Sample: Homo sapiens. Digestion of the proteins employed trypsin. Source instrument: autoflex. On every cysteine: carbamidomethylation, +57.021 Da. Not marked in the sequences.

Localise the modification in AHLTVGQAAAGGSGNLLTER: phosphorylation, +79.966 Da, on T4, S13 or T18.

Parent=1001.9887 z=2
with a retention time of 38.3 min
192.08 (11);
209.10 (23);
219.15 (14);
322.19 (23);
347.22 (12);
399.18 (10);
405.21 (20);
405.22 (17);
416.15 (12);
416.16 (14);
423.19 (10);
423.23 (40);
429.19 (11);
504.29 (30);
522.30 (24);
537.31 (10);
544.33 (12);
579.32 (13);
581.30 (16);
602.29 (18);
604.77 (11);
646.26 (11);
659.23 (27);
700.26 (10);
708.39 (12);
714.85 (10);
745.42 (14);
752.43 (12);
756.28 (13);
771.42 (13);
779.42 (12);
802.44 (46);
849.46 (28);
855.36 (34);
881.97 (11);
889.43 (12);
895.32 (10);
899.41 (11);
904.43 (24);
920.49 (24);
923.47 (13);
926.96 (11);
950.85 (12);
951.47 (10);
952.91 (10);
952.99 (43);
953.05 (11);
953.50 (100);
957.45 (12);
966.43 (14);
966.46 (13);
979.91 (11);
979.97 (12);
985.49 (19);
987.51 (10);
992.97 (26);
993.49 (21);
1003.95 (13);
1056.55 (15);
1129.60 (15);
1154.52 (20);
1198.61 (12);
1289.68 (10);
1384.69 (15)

A fit to y_3 at 405.21, y_6 at 745.42 and y_7 at 802.44 is obtained with S13 and not with T18. The modification must be on S13, not on T4, to fit b_4 at 423.23, b_9 at 849.46 and b_10 at 920.49. Position of the modification: S13. Written out: AHLTVGQAAAGGS[Phospho]GNLLTER.

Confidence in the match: near certain, 99%
Explained peaks:
- 405.21: y_3
- 745.42: y_6
- 802.44: y_7
- 1154.52: y_11
- 966.46: y_19++
- 209.10: b_2
- 322.19: b_3
- 423.23: b_4
- 522.30: b_5
- 579.32: b_6
- 849.46: b_9
- 920.49: b_10
- 985.49: y_10-H3PO4
- 1056.55: y_11-H3PO4
- 604.77: y_12-NH3++
- 1198.61: y_13-H3PO4
- 889.43: y_18-NH3++
- 957.45: y_19-H2O++
- 405.22: b_4-H2O
- 504.29: b_5-H2O
- 952.99: prec-H3PO4++
- 992.97: prec-H2O++
- 993.49: prec-NH3++